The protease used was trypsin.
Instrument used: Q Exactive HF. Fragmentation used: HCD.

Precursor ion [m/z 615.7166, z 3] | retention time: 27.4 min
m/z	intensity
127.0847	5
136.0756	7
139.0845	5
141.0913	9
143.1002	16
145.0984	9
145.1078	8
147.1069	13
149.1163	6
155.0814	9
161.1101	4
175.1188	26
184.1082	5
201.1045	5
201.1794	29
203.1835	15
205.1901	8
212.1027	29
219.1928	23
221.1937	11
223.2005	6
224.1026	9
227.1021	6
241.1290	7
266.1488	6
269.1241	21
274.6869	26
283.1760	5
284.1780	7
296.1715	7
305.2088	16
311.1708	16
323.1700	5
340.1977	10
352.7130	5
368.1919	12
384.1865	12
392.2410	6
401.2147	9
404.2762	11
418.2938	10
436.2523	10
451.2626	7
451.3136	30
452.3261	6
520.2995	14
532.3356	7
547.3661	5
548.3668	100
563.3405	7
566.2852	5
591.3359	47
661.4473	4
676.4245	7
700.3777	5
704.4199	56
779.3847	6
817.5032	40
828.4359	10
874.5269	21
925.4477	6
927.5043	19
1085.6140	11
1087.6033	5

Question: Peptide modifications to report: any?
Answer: Yes, as follows: an iTRAQ 8-plex tag on the N-terminus and an iTRAQ 8-plex tag on K12.

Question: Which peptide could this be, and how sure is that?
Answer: [+304.2054]-SQALIGPNVIPK[+304.2054], 99%

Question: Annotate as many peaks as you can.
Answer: 451.3136 [y1], 548.3668 [y2], 274.6869 [y2²⁺], 661.4473 [y3], 392.2410 [b1], 520.2995 [b2], 591.3359 [b3], 704.4199 [b4], 817.5032 [b5], 874.5269 [b6], 1085.6140 [b8], 563.3405 [a3], 676.4245 [a4], 127.0847 [internal GP-CO], 155.0814 [internal GP], 184.1082 [internal PN-CO], 212.1027 [internal PN], 269.1241 [internal GPN], 311.1708 [internal PNV], 368.1919 [internal GPNV], 305.2088 [whole tag]

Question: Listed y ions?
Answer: y1, y2 and y3.

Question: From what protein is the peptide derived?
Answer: Integral membrane protein, interacts with FtsH (MAE_22030, B0JG20), residues 16 to 27.

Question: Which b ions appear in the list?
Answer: b1, b2, b3, b4, b5, b6 and b8.

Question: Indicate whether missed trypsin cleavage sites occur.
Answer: Missed sites: 0.